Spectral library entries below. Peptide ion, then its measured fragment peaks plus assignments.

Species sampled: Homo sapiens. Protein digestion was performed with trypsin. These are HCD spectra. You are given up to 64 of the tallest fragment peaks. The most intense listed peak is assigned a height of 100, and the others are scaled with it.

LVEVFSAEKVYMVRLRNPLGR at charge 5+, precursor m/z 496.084
[120.0813, 69][immonium F] [129.1026, 24] [131.0819, 5] [136.0760, 11][immonium Y] [138.0916, 5]
[156.1020, 5] [175.1194, 14][y1] [183.1132, 38] [185.1652, 100][a2] [187.1081, 10]
[201.1238, 69][int(VE-CO)] [207.1136, 13][int(FS-CO)] [211.1067, 10][int(VE-H2O)] [213.1602, 22][b2] [217.0975, 10][int(FS-H2O)]
[219.1496, 10] [228.1326, 5] [229.1187, 33][int(VE)] [235.1078, 10][int(FS)] [240.1346, 8]
[251.1222, 8] [283.1445, 8] [358.1780, 5] [427.1985, 5] [435.2760, 7]
[441.8044, 8] [442.2782, 12][y4] [459.8145, 13] [473.0199, 13] [473.2712, 12]
[477.8243, 5] [491.9548, 9][y12³⁺] [504.2597, 5] [509.7874, 12] [510.0377, 15]
[534.6534, 23][y13³⁺] [546.7900, 5] [556.3211, 7][y5] [562.3125, 18] [562.5621, 19]
[572.0003, 5] [577.6672, 22][y14³⁺] [595.6721, 6] [597.8500, 5][y10-NH3²⁺] [601.3461, 33][y15³⁺]
[609.3438, 16] [624.3553, 7] [624.6849, 13] [630.3583, 65][y16³⁺] [633.2990, 14]
[659.3764, 5] [673.3776, 9] [673.7073, 15] [679.3806, 85][y17³⁺] [687.8949, 11][y11²⁺]
[712.4045, 12][y18³⁺] [712.7367, 22][y18³⁺ 13C] [728.9149, 13][y12-NH3²⁺] [737.4333, 8][y12²⁺] [737.9302, 9][y12²⁺ 13C]
[738.3151, 5] [792.9634, 6][y13-NH3²⁺] [801.4797, 5][y13²⁺] [865.4457, 5]
Estimated confidence: near certain, 99%

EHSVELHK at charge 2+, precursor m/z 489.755
[101.0711, 5] [110.0717, 100][immonium H] [129.1022, 74][y1-H2O] [130.0862, 27][y1-NH3] [147.1130, 44][y1]
[156.0764, 10] [166.0609, 10] [175.1190, 5] [207.1126, 5] [221.1037, 39]
[239.1123, 11][a2] [249.0974, 43][b2-H2O] [250.0802, 8] [251.1490, 8][int(LH)] [266.1606, 12][y2-H2O]
[267.1085, 56][b2] [284.1716, 26][y2] [336.1303, 11][b3-H2O] [393.6960, 8] [397.2542, 8][y3]
[413.7081, 6] [417.1963, 9] [425.2332, 9][y7²⁺] [449.7284, 11] [453.7327, 8]
[471.7428, 20] [480.7480, 66][parent-H2O²⁺] [481.7302, 8] [526.2991, 11][y4] [538.2972, 9]
[564.2373, 7][b5-H2O] [566.2873, 7] [582.2516, 7][b5] [616.3062, 33] [625.3693, 6][y5]
[695.3293, 6][b6] [698.3438, 8] [703.3398, 8] [712.3963, 76][y6] [769.3813, 6]
[832.3849, 7][b7]
Estimated confidence: near certain, 99%

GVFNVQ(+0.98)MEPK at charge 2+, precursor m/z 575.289
[120.0827, 100][immonium F] [129.1042, 70][a2] [130.0883, 4][y1-NH3] [136.0776, 1] [147.1150, 9][y1]
[157.0993, 15][b2] [186.1267, 5][int(NV-CO)] [201.1261, 3][int(VQ(+0.98)-CO)] [209.0942, 3] [214.1212, 8][int(NV)]
[217.1001, 9] [219.1524, 1] [226.1223, 2] [226.1581, 11][y2-H2O] [229.1209, 5][int(VQ(+0.98))]
[231.1522, 1] [234.1268, 6][int(FN-CO)] [243.0827, 1] [244.1689, 78][y2] [245.0957, 9]
[259.1476, 4] [261.0944, 4][int(Q(+0.98)M)] [262.1223, 39][int(FN)] [271.1454, 1] [304.1697, 7][b3]
[316.1698, 7] [343.1667, 7][int(NVQ(+0.98))] [355.2024, 24][y3-H2O] [360.1621, 3][int(VQ(+0.98)M)] [361.1934, 7][int(VFN)]
[372.1254, 1][int(Q(+0.98)ME-H2O)] [373.1987, 6] [373.2073, 5] [390.1382, 3][int(Q(+0.98)ME)] [401.1883, 6][b4-NH3]
[418.2135, 3][b4] [445.2158, 4] [472.2657, 5] [473.2102, 3] [474.2094, 4][int(NVQ(+0.98)M)]
[489.2087, 1][int(VQ(+0.98)ME)] [490.2386, 3][int(FNVQ(+0.98))] [500.2560, 4][b5-NH3] [504.2559, 25][y4] [517.2828, 3][b5]
[603.2578, 5] [615.2911, 9][y5-H2O] [621.2765, 1] [633.3005, 49][y5] [643.2806, 1]
[732.3705, 44][y6] [734.3735, 4] [742.3553, 2] [750.3162, 5] [811.3807, 1]
[829.3852, 7][y7-NH3] [846.4142, 39][y7] [857.3784, 3] [886.4083, 1] [976.4603, 5][y8-NH3]
[985.4803, 3] [993.4860, 35][y8] [1004.4449, 4] [1005.4604, 2]
Estimated confidence: near certain, 99%